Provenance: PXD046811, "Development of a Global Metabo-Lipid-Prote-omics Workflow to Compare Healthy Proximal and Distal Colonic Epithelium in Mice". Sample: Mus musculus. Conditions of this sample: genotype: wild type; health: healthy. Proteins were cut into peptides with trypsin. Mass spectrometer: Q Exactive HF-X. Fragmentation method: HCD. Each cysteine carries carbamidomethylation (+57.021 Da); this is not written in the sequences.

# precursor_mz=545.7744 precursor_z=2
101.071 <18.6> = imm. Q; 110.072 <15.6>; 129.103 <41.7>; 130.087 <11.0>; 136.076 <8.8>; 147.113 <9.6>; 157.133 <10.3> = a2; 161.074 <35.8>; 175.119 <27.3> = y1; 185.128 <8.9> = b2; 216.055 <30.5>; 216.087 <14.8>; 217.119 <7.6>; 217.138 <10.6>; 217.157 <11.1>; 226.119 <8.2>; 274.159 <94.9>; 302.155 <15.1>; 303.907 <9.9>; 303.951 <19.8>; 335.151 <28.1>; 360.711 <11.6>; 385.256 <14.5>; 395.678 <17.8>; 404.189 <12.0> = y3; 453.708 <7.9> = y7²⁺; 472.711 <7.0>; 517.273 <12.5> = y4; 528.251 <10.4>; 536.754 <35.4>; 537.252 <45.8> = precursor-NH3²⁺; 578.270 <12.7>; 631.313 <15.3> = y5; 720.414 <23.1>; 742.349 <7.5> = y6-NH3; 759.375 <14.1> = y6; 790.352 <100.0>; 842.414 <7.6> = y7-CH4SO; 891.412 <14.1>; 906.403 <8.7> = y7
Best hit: LAM[+15.9949]QNLNDR, probability 90%
Formula: C43H75N15O16S | Calculated monoisotopic mass: 1089.5237 Da | Precursor error: +9.7 ppm | Matched intensity: 24% | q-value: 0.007 | Species: Mus musculus | Neutral mass: 1089.534 Da | Order not fixed by the main ion series: L1-A2, N7-D8